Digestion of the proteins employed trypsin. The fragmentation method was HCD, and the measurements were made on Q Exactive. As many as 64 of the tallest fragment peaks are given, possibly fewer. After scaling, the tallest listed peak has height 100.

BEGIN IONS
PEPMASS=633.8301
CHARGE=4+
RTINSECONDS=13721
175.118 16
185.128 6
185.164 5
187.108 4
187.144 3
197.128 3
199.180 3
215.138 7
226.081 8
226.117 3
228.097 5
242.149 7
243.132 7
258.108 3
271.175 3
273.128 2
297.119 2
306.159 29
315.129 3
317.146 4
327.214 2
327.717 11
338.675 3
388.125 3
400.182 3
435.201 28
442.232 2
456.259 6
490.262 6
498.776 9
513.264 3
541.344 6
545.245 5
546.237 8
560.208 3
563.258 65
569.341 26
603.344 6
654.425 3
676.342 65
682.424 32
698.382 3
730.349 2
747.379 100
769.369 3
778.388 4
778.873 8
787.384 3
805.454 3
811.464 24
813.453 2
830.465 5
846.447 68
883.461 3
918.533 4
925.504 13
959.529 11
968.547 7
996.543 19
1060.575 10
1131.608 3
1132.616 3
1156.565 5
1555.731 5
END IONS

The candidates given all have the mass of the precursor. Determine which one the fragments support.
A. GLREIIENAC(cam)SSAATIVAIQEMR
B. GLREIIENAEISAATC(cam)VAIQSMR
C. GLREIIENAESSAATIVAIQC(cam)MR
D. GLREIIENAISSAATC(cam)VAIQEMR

A fits best. Ion types: b and y; matched: 21 for A, 10 for B, 10 for C and 16 for D.

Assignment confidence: 99%
Peak assignments: 175.12 y1 | 185.13 int AI | 187.14 int TI-28 | 197.13 int TI-18 | 215.14 int TI | 242.15 int IQ | 243.13 int EI | 258.11 int QE | 273.13 y4-18(2+) | 297.12 int ENA-18 | 306.16 y2 | 315.13 int ENA | 317.15 int SSAA | 327.21 b3 | 338.68 y5(2+) | 435.20 y3 | 456.26 b4 | 490.26 b9-17(2+) | 498.78 b9(2+) | 541.34 a5 | 545.25 y4-18 | 546.24 y4-17 | 563.26 y4 | 569.34 b5 | 654.43 a6 | 676.34 y5 | 682.42 b6 | 730.35 y6-17 | 747.38 y6 | 778.87 b15-17(2+) | 787.38 b15(2+) | 811.46 b7 | 846.45 y7 | 925.50 b8 | 959.53 y8 | 968.55 a9 | 996.54 b9 | 1060.58 y9 | 1131.61 y10 | 1132.62 y10+i | 1156.57 b10